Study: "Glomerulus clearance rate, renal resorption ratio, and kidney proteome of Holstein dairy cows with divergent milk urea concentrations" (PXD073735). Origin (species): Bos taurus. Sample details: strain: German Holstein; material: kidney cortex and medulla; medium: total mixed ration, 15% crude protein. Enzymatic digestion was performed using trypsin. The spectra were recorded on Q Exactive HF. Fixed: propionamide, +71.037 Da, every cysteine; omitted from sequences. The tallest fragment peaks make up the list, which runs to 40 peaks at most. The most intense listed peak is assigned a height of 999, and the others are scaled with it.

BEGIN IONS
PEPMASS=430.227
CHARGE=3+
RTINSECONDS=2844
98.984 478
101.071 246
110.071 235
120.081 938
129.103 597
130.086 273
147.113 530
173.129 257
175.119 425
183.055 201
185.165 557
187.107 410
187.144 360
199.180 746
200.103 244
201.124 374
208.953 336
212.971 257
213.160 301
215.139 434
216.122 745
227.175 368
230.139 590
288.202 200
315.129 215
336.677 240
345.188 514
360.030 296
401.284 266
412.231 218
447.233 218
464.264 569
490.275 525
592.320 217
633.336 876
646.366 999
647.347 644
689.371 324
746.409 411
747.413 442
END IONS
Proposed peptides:
1. AQDLATPQAFAR (near certain, 99%)
Elemental formula: C56H89N17O18
Calculated mass: 1287.6571 Da
Intensity explained: 24%
Bond coverage: 6 of 11
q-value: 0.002
Protein's organism: Bos taurus
Annotated peaks: [(101.071, "Imm-Q"), (120.081, "Imm-F"), (175.119, "y1"), (200.103, "b2"), (315.129, "b3"), (336.677, "y6-NH3²⁺"), (345.188, "y6²⁺"), (447.233, "y4-NH3"), (464.264, "y4"), (592.320, "y5"), (689.371, "y6")]